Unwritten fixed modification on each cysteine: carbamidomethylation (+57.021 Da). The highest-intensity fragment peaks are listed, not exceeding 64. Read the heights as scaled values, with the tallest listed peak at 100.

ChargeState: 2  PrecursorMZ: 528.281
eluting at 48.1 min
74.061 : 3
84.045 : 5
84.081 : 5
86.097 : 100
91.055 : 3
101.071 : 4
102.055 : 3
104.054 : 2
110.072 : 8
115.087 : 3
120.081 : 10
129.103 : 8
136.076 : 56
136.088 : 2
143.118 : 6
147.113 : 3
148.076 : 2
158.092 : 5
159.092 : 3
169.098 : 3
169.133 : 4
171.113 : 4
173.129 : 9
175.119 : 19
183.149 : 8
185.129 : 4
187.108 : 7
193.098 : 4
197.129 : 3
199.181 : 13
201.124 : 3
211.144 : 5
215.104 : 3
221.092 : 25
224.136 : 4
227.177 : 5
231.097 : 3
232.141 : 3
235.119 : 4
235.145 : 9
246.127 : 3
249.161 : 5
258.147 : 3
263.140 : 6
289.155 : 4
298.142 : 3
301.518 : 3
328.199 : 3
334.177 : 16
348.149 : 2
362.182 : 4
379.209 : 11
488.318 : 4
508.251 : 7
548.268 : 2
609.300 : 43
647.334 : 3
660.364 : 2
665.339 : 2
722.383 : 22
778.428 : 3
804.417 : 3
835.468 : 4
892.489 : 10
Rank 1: YGLITEFGR
P(correct): 0.99
Competing matches: none close
Mods: none | Elemental formula: C49H74N12O14 | Observed mass: 1054.547 Da
Labelled peaks:
74.061	immonium T
84.045	immonium E-H2O
86.097	immonium L/I
102.055	immonium E
120.081	immonium F
136.076	immonium Y
143.118	internal GL-CO
158.092	y1-NH3
171.113	internal GL
175.119	y1
193.098	a2
199.181	internal LI-CO
221.092	b2
227.177	internal LI
231.097	internal TE
232.141	y2
334.177	b3
362.182	y3-NH3
379.209	y3
508.251	y4
609.300	y5
722.383	y6
835.468	y7
892.489	y8

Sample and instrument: Material from Streptomyces peucetius subsp. caesius was analysed. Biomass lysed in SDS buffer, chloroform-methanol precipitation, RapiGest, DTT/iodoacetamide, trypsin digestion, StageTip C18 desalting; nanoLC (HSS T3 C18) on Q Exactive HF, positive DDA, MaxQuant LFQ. The proteins underwent trypsin digestion. Measured on Q Exactive HF (HCD).